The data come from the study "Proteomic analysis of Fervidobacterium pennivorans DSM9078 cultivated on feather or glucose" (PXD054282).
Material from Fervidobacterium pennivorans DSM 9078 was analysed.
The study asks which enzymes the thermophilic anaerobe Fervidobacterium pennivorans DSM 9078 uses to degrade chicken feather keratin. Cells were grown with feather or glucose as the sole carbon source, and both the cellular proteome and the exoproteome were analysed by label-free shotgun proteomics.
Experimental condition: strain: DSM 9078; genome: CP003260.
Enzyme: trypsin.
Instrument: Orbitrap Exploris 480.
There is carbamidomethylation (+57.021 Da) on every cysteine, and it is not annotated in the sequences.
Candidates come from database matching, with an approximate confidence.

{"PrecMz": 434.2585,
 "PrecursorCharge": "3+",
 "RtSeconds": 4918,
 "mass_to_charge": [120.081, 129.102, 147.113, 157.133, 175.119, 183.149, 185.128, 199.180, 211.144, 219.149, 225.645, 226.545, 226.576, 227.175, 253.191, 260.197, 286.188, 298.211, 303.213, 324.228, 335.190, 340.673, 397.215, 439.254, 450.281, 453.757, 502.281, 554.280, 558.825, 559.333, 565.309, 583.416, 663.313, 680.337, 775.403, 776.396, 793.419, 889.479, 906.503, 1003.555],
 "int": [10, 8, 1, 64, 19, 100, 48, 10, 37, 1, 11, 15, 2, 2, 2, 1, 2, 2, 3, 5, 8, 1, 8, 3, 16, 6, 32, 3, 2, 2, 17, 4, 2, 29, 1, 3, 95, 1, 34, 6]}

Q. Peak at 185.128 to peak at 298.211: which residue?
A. The spacing of 113.083 matches leucine or isoleucine (L/I), whose residue mass is 113.084.

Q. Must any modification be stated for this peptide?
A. Nope.

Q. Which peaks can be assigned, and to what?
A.
mz,ion
175.119,y1 +R
303.213,y2 +K
450.281,y3 +F
225.645,y3^2+
565.309,y4 +D
680.337,y5 +D
340.673,y5^2+
793.419,y6 +L
397.215,y6^2+
906.503,y7 +I
453.757,y7^2+
1003.555,y8 +P
502.281,y8^2+
335.190,y8^3+
558.825,y9^2+ +I
185.128,b2 +AL
298.211,b3 +I
286.188,y2-NH3
663.313,y5-NH3
775.403,y6-H2O
776.396,y6-NH3
889.479,y7-NH3
157.133,a2
183.149,internal IP-CO
199.180,internal LI-CO
211.144,internal IP
227.175,internal LI
324.228,internal LIP
439.254,internal PILD
554.280,internal PILDD
120.081,imm F

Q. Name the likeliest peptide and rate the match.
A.
#1 ALIPILDDFKR, probability 99%